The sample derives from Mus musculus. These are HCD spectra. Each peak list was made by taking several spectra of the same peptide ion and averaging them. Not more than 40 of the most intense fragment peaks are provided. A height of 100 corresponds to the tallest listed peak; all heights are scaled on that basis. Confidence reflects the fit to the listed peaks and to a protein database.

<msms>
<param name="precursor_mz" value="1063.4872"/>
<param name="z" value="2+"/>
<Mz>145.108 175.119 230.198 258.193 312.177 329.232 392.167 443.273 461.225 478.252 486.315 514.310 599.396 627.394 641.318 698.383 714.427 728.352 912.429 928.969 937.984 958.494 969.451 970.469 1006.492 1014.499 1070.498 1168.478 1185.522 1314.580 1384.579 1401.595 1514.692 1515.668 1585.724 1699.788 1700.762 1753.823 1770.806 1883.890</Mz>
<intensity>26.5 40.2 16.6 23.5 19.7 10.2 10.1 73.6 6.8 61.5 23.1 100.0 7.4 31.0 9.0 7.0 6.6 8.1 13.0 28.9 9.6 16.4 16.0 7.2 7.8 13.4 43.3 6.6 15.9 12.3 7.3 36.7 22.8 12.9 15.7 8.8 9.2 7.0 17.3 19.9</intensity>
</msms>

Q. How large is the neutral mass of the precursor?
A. 2124.960 Da. Working: subtract the proton mass 1.00728 from the m/z, then multiply by 2.

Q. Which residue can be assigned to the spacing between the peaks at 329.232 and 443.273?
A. The gap equals 114.041 and corresponds to asparagine (N), which has a residue mass of 114.043.

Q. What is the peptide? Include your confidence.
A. [iTRAQ4plex]-LANALSEDTGPSSYPS[Phospho]HR - 0.98

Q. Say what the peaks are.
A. 145.108 [intact tag]; 175.119 [y1]; 230.198 [a1]; 258.193 [b1]; 312.177 [y2]; 329.232 [b2]; 443.273 [b3]; 478.252 [y4-H3PO4]; 486.315 [a4]; 514.310 [b4]; 599.396 [a5]; 627.394 [b5]; 641.318 [y5-H3PO4]; 714.427 [b6]; 728.352 [y6-H3PO4]; 912.429 [y8-H3PO4]; 958.494 [b8]; 969.451 [y9-H3PO4]; 970.469 [y9-H3PO4 13C]; 1014.499 [precursor-H3PO4²⁺]; 1070.498 [y10-H3PO4]; 1168.478 [y10]; 1185.522 [y11-H3PO4]; 1314.580 [y12-H3PO4]; 1401.595 [y13-H3PO4]; 1514.692 [y14-H3PO4]; 1585.724 [y15-H3PO4]; 1770.806 [y17-H3PO4]

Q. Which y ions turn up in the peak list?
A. y1, y2 and y10.

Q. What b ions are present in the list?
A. b1, b2, b3, b4, b5, b6 and b8.

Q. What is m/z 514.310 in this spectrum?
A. At m/z 514.310 the ion is b4, which denotes the first 4 residues (LANA), charge 1+.

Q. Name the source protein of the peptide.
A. Chemerin-like receptor 1 (Cmklr1, P97468), residues 332 to 349.